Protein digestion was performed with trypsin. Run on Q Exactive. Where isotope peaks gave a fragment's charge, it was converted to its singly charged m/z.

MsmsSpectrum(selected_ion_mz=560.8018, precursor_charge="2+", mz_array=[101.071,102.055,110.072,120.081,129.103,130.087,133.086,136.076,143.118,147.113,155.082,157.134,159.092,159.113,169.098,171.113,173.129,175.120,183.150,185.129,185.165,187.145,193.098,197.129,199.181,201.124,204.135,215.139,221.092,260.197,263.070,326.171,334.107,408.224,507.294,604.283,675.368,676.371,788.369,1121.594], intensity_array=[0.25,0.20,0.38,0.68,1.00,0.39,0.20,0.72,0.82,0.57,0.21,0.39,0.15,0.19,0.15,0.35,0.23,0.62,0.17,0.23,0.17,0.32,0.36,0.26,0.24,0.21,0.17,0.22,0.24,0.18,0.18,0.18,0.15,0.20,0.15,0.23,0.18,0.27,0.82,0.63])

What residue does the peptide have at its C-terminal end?
Lysine, K.

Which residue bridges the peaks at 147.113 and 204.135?
The distance between the peaks is 57.022, which fits the residue mass of glycine (G), 57.021.

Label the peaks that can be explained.
101.07  imm(Q)
120.08  imm(F)
129.10  y1-H2O
130.09  y1-NH3
143.12  a2
147.11  y1
171.11  b2
204.14  y2
408.22  y4
507.29  y5

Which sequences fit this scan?
GLSDLQVGFGK 0.90

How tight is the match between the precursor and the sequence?
Expected m/z 560.8035; deviation -3.0 ppm.

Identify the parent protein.
Histone-lysine N-methyltransferase NSD3 (NSD3, Q9BZ95), residues 657 to 667.

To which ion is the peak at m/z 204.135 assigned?
The ion observed at m/z 204.135 is y2. It represents the last 2 residues (GK), charge 1+.

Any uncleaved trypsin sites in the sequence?
No.